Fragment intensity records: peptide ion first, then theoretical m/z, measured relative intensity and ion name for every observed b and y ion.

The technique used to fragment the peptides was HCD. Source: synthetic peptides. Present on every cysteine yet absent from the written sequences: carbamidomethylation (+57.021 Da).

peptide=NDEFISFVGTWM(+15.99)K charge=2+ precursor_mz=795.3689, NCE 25
1) 147.113 (rel. int. 19) y1
2) 230.077 (rel. int. 31) b2
3) 294.148 (rel. int. 10) y2
4) 359.120 (rel. int. 49) b3
5) 480.228 (rel. int. 5) y3
6) 506.188 (rel. int. 44) b4
7) 581.275 (rel. int. 11) y4
8) 619.272 (rel. int. 10) b5
9) 638.297 (rel. int. 48) y5
10) 737.365 (rel. int. 52) y6
11) 738.347 (rel. int. 12) y12(2+)
12) 884.433 (rel. int. 26) y7
13) 971.466 (rel. int. 100) y8
14) 1084.550 (rel. int. 44) y9
15) 1231.618 (rel. int. 27) y10
16) 1360.661 (rel. int. 8) y11

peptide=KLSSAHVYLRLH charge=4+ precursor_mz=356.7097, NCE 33
1) 156.077 (rel. int. 100) y1
2) 165.113 (rel. int. 1) b3(2+)
3) 242.186 (rel. int. 2) b2
4) 269.161 (rel. int. 7) y2
5) 269.677 (rel. int. 1) y4(2+)
6) 312.677 (rel. int. 1) b6(2+)
7) 313.184 (rel. int. 12) y7(3+)
8) 336.863 (rel. int. 3) y8(3+)
9) 351.208 (rel. int. 6) y5(2+)
10) 365.873 (rel. int. 2) y9(3+)
11) 394.884 (rel. int. 3) y10(3+)
12) 400.742 (rel. int. 9) y6(2+)
13) 416.250 (rel. int. 1) b4
14) 425.262 (rel. int. 8) y3
15) 432.579 (rel. int. 1) y11(3+)
16) 469.272 (rel. int. 19) y7(2+)
17) 487.287 (rel. int. 1) b5
18) 504.791 (rel. int. 4) y8(2+)
19) 538.346 (rel. int. 14) y4
20) 548.307 (rel. int. 6) y9(2+)
21) 591.823 (rel. int. 15) y10(2+)
22) 701.409 (rel. int. 34) y5
23) 800.478 (rel. int. 19) y6
24) 937.537 (rel. int. 2) y7
25) 1008.574 (rel. int. 1) y8

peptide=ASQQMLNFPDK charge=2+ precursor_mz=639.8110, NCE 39
1) 147.113 (rel. int. 26) y1
2) 159.076 (rel. int. 7) b2
3) 262.140 (rel. int. 23) y2
4) 287.135 (rel. int. 3) b3
5) 359.193 (rel. int. 100) y3
6) 415.194 (rel. int. 4) b4
7) 506.261 (rel. int. 36) y4
8) 620.304 (rel. int. 19) y5
9) 733.388 (rel. int. 16) y6
10) 864.428 (rel. int. 13) y7
11) 992.487 (rel. int. 5) y8

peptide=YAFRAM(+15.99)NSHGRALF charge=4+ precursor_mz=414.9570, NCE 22
1) 166.086 (rel. int. 5) y1
2) 235.108 (rel. int. 4) b2
3) 350.698 (rel. int. 1) y6(2+)
4) 365.499 (rel. int. 1) b9(3+)
5) 394.214 (rel. int. 1) y7(2+)
6) 425.884 (rel. int. 3) y11(3+)
7) 451.236 (rel. int. 1) y8(2+)
8) 460.219 (rel. int. 1) b12(3+)
9) 474.907 (rel. int. 60) y12(3+)
10) 497.914 (rel. int. 2) b13(3+)
11) 498.586 (rel. int. 100) y13(3+)
12) 538.277 (rel. int. 1) b4
13) 563.330 (rel. int. 4) y5
14) 700.389 (rel. int. 1) y6